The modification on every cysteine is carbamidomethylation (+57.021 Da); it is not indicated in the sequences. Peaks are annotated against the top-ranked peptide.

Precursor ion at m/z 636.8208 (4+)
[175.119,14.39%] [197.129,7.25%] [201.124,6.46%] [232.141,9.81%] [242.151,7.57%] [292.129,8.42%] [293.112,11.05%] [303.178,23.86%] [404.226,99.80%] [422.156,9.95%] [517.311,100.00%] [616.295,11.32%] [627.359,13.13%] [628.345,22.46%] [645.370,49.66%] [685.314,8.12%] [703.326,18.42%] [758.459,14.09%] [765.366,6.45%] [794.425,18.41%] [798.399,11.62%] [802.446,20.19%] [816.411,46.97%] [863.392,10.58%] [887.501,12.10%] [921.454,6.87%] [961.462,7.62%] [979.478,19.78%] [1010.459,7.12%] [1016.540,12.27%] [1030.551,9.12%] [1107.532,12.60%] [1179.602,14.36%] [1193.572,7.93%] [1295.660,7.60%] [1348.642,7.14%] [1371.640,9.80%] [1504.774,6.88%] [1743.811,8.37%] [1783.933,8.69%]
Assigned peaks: {"y1 +R": 175.12, "y2 +G": 232.14, "y3 +A": 303.18, "y4 +T": 404.23, "y5 +I": 517.31, "y6 +Q": 645.37, "y7 +L": 758.46, "y8 +E": 887.50, "y9 +E": 1016.54, "y10 +Y": 1179.60, "b6": 616.30, "b7 +S": 703.33, "b8 +L": 816.41, "b9 +Y": 979.48, "b10 +Q": 1107.53, "y6-H2O": 627.36, "y6-NH3": 628.35, "b7-H2O": 685.31, "b8-H2O": 798.40, "b9-H2O": 961.46, "b12-NH3": 1348.64, "internal SL": 201.12, "internal LQ": 242.15, "internal YQ": 292.13, "internal YE": 293.11, "internal YEE": 422.16}
Call: SKAEAESLYQSK[+43.0058]YEELQITAGR
Conf.: very likely, 90%
Theoretical neutral mass: 2543.2504 Da
Precursor mass error: +1.5 ppm
Share of listed intensity explained: 81%
Cleavages seen: 15 of 21
From protein: Keratin, type II cytoskeletal 1 (KRT1, P04264)
Residues: 365-386
Protein's organism: Homo sapiens
Order taken from the database: S1-E6, S11-K12

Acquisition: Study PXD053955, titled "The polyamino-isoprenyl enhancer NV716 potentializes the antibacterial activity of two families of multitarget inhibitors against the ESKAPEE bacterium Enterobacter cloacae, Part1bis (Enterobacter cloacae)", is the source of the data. The sample under study is from Enterobacter cloacae. Recorded for this sample: strain: ATCC 23355; material: cell lysate; extract: streptavidin enrichment of click-labelled proteins. The protease used was trypsin. Recorded on Q Exactive Plus. Processing: isotope clusters collapsed and converted to charge 1; other peaks left as measured.